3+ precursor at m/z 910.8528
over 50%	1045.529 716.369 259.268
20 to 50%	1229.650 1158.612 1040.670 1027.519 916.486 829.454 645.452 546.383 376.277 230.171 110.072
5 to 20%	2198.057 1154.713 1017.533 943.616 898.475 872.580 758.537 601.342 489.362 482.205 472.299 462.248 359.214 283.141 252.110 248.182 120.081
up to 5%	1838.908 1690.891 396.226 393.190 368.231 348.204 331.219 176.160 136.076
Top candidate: (tmt)-EIEDISELAPLHNPANIVGIK(tmt) - 99%
Mods: a TMT 6/10/11-plex tag on the N-terminus and a TMT 6/10/11-plex tag on K21
Calculated mass: 2729.5369 Da
Intensity explained: 81%
Bonds covered: 18 of 20
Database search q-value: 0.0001
Protein match: Acetate kinase (ackA, P37877)
Protein's organism: Bacillus subtilis
Neutral mass: 2729.537 Da
Residues the ladder does not order: P10-H12
Labelled peaks:
y1+	376.277
y2+	489.362
y3+	546.383
y4+	645.452
y5+	758.537
y6+	872.580
y7+	943.616
y8+	1040.670
y9+	1154.713
b1+	359.214
b2+	472.299
b3+	601.342
b4+	716.369
b5+	829.454
b6+	916.486
b7+	1045.529
b8+	1158.612
b9+	1229.650
b13+	1690.891
b6-H2O+	898.475
b7-H2O+	1027.519
a1+	331.219
a7+	1017.533
internal-HN	252.110
internal-NPA	283.141
internal-PLH	348.204
internal-PANI	396.226
internal-PLHN	462.248
imm H	110.072
whole tag	230.171

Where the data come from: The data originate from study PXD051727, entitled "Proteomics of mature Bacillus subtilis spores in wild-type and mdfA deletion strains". Sample source (organism): Bacillus subtilis PY79. Experimental condition: strain: PY79; material: mature spores; extract: high pH reversed-phase peptide fraction; fraction: 4. Protein cleavage by trypsin. The data come from Orbitrap Fusion.